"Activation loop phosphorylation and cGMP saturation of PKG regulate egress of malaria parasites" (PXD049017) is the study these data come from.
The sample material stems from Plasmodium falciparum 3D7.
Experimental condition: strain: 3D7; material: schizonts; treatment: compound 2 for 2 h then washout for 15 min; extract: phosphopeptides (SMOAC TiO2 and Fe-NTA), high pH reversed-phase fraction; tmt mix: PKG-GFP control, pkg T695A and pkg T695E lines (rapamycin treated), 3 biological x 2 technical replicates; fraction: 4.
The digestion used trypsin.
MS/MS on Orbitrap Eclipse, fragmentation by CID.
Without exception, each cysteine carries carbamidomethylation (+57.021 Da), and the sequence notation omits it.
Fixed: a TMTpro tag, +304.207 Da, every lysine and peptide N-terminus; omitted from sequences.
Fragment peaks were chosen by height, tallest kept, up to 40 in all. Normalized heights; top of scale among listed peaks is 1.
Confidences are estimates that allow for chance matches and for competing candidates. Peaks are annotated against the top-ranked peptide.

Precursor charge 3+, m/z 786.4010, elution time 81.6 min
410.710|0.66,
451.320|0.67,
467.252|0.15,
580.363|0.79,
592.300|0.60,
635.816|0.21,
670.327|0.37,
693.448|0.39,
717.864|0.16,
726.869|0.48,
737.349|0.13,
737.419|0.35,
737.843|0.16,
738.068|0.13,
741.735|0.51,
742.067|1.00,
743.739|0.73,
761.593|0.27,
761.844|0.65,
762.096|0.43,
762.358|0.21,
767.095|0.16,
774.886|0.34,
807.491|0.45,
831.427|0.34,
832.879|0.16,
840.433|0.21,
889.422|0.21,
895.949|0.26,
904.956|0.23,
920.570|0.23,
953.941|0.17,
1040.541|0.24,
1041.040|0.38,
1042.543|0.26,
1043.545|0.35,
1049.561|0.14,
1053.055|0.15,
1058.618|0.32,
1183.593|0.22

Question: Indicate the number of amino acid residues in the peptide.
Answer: It has 14 residues.

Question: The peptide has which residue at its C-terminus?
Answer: Lysine, K.

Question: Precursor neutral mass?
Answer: Neutral mass = 3 × (m/z − 1.00728) = 2356.181 Da.

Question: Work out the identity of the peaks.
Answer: 451.320: y(1) +K, 580.363: y(2) +E, 693.448: y(3) +L, 807.491: y(4) +N, 920.570: y(5) +L, 410.710: b(4)²⁺, 467.252: b(5)²⁺ +I, 1183.593: b(7) +SY, 592.300: b(7)²⁺, 635.816: b(8)²⁺ +S, 832.879: b(11)²⁺ +S(+79.97)LN, 889.422: b(12)²⁺ +L, 953.941: b(13)²⁺ +E, 670.327: b(9)-H3PO4²⁺, 726.869: b(10)-H3PO4²⁺, 840.433: b(12)-H3PO4²⁺, 904.956: b(13)-H3PO4²⁺

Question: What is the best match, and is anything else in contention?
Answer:
* ERDDISYSS(+79.97)LNLEK (0.95)